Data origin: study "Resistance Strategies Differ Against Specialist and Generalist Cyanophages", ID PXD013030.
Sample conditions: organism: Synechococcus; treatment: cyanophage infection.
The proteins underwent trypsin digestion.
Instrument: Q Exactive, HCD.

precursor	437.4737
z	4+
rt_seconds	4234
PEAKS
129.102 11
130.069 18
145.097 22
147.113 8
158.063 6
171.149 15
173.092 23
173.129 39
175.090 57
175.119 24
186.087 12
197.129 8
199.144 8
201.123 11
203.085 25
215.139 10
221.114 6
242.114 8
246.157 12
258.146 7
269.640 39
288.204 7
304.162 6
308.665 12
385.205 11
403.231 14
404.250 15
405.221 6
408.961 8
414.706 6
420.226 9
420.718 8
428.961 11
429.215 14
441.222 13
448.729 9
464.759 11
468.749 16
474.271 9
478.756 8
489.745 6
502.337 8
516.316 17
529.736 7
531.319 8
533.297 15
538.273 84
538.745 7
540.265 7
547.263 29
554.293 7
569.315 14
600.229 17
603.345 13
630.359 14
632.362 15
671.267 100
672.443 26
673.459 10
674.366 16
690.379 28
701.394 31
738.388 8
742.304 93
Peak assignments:
175.119,y_1
304.162,y_2
441.222,y_3
221.114,y_3++
538.273,y_4
269.640,y_4++
738.388,y_6
405.221,y_7++
448.729,y_8++
408.961,y_15++++
547.263,b_11-NH3++
Match: NPTRPGPMSATVPHER
Match confidence: probable, 90%
Modified residues: none | Chemical formula: C73H119N25O23S | Calculated mass: 1745.8631 Da | Matched intensity: 20% | Cleavages seen: 8 of 15 | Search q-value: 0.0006 | Order not fixed by the main ion series: P2-M8, T11-V12
Probable second peptide in the scan: ANSSLLDR (2+, m/z 438.23): b_2 186.087, y_3 403.231, y_4 516.316, y_5 603.345, y_6 690.379